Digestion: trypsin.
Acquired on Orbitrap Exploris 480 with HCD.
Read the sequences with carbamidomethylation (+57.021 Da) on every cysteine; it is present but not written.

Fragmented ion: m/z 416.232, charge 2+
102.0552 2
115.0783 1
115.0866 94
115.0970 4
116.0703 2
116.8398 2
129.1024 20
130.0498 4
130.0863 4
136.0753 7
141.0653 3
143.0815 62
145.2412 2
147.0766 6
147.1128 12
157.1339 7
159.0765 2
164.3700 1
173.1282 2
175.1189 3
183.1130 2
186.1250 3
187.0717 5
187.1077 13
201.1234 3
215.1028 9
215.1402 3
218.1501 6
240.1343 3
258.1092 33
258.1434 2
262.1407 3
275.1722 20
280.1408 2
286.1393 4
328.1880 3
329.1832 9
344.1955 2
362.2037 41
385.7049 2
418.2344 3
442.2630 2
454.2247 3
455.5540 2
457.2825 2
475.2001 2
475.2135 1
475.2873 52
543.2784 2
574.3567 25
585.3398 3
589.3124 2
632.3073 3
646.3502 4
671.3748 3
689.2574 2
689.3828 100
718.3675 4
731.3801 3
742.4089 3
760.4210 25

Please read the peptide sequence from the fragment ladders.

The precursor's neutral mass is 830.449 Da, given m/z 416.232 and charge 2+.

From the C-terminus, the y series, with water plus one proton (19.018) as its origin:
y1 147.1128: +128.0950 = K
y2 218.1501: +71.0373 = A
y3 275.1722: +57.0221 = G
y4 362.2037: +87.0315 = S
y5 475.2873: +113.0836 = L/I
y6 574.3567: +99.0694 = V
y7 689.3828: +115.0261 = D
y8 760.4210: +71.0382 = A
Intact peptide (MH+) less the final y ion: 71.04 = A

b series, read from the N-terminus, beginning at a proton (1.007):
b2 143.0815: +142.0742 = perhaps A + A
b3 258.1092: +115.0277 = D

The peptide comes out as AADVLSGAK, calculated mass 830.450 Da. Telling L from I takes more than these masses.

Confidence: very high, 99%
Explained peaks: 147.1128 -> y1, 218.1501 -> y2, 275.1722 -> y3, 362.2037 -> y4, 475.2873 -> y5, 574.3567 -> y6, 689.3828 -> y7, 760.4210 -> y8, 143.0815 -> b2, 258.1092 -> b3, 129.1024 -> y1-H2O, 130.0863 -> y1-NH3, 201.1234 -> y2-NH3, 258.1434 -> y3-NH3, 344.1955 -> y4-H2O, 457.2825 -> y5-H2O, 671.3748 -> y7-H2O, 742.4089 -> y8-H2O, 115.0866 -> a2, 159.0765 -> int. AD-CO, 187.0717 -> int. AD, 187.1077 -> int. DV-CO, 215.1028 -> int. DV, 286.1393 -> int. ADV, 328.1880 -> int. DVL, 329.1832 -> int. LSGA